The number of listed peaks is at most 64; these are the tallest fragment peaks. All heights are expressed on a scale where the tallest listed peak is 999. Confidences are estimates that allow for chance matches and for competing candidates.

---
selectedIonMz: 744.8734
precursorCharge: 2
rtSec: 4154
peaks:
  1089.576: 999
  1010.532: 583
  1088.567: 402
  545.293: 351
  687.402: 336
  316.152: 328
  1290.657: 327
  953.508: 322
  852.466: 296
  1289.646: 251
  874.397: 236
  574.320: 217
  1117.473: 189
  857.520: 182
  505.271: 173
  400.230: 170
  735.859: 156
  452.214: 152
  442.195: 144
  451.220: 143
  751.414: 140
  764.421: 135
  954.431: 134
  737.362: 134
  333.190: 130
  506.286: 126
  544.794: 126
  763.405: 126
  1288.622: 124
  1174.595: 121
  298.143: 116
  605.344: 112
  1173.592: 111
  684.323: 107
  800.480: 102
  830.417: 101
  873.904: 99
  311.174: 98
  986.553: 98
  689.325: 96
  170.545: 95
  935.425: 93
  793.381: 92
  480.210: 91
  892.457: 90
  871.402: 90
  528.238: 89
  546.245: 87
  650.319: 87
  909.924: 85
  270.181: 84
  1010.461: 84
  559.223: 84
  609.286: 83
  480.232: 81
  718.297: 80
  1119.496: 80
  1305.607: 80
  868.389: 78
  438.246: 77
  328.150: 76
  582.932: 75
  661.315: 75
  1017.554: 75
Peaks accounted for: 333.190 [y2 +WK], 505.271 [y4 +TA], 751.414 [y6 +FV], 852.466 [y7 +T], 953.508 [y8 +T], 1010.532 [y9 +G], 1173.592 [y10 +Y], 1288.622 [y11 +D], 316.152 [b3 +LSD], 298.143 [b3-H2O], 735.859 [p-H2O++], 1174.595 [y10 isotope]
Proposed peptide: LSDYGTTFVTAWK (secure, 99%)
Modified residues: none | Elemental formula: C70H101N15O21 | Precursor error: +1.7 ppm | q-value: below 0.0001 | Organism: Homo sapiens | Neutral mass: 1487.732 Da | Order not fixed by the main ion series: L1-S2, F8-V9, T10-A11, W12-K13

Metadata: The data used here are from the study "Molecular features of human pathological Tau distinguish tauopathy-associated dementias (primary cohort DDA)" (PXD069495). This one is from Homo sapiens. Conditions of this sample: material: cerebral cortex; clinical group: chronic traumatic encephalopathy; extract: sarkosyl-insoluble fraction. The peptides result from digestion with trypsin. For these measurements the instrument was timsTOF Pro.